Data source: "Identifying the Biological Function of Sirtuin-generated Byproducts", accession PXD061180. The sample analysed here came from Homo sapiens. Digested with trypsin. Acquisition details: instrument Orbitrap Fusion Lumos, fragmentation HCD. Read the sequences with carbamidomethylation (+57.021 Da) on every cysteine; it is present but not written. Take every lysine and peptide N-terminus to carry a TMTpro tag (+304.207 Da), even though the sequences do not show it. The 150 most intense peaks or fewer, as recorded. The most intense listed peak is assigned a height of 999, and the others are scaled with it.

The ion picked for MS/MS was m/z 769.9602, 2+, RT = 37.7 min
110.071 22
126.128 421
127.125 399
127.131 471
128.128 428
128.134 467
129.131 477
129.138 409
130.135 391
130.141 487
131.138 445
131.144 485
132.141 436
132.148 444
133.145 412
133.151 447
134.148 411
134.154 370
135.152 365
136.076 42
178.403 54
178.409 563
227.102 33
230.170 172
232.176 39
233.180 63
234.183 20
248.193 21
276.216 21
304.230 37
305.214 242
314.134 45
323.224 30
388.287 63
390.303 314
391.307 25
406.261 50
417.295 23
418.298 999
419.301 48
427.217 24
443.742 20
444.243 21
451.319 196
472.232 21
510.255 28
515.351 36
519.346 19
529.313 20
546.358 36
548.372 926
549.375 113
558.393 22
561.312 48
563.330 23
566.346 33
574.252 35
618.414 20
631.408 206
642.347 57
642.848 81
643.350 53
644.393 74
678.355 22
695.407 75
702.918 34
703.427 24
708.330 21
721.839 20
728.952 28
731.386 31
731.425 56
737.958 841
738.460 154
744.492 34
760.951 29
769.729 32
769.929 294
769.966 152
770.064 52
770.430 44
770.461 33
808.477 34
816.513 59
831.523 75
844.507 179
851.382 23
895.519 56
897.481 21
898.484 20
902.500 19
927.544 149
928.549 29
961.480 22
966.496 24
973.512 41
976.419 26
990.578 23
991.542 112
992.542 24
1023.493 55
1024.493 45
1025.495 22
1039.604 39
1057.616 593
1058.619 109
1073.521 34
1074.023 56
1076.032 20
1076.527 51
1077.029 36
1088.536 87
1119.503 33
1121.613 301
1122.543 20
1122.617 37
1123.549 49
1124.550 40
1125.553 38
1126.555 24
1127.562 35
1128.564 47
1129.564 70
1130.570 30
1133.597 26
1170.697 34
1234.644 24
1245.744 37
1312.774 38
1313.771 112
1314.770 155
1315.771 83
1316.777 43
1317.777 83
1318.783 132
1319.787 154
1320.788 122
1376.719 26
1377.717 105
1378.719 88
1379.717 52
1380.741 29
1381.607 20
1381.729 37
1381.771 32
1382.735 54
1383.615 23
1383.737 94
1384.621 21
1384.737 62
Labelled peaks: 451.319 is y1 +K, 548.372 is y2 +P, 695.407 is y3 +M[+15.9949], 895.519 is y5 +SL, 1121.613 is y7 +PE, 561.312 is y7^2, 418.298 is b1 +L, 515.351 is b2 +P, 644.393 is b3 +E, 731.425 is b4 +S, 844.507 is b5 +L, 991.542 is b6 +M[+15.9949], 631.408 is y3-CH4SO, 744.492 is y4-CH4SO, 831.523 is y5-CH4SO, 1057.616 is y7-CH4SO, 529.313 is y7-CH4SO^2, 927.544 is b6-CH4SO, 390.303 is a1, 703.427 is a4, 816.513 is a5, 737.958 is precursor-CH4SO^2, 760.951 is precursor-H2O^2, 314.134 is internal PES, 427.217 is internal PESL, 574.252 is internal PESLM[+15.9949], 305.214 is intact tag, 126.128 is tag reporter, 127.125 is tag reporter, 127.131 is tag reporter, 128.128 is tag reporter, 128.134 is tag reporter, 129.131 is tag reporter, 129.138 is tag reporter, 130.135 is tag reporter, 130.141 is tag reporter, 131.138 is tag reporter, 131.144 is tag reporter, 132.141 is tag reporter, 132.148 is tag reporter, 133.145 is tag reporter, 133.151 is tag reporter, 134.148 is tag reporter, 134.154 is tag reporter, 135.152 is tag reporter, 391.307 is a1 13C, 419.301 is b1 13C, 549.375 is y2 13C, 738.460 is precursor-CH4SO^2 13C, 928.549 is b6-CH4SO 13C, 992.542 is b6 13C, 1058.619 is y7-CH4SO 13C, 1122.617 is y7 13C
ID: LPESLM[+15.9949]PK
Confidence: confident
Not ruled out: none in contention
PTMs: oxidation on M6 | Formula: C57[13C]14H121N11[15N]4O19S | Mass error: +1.5 ppm | Bonds covered: 7 of 7 | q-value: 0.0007 | Measured neutral mass: 1537.906 Da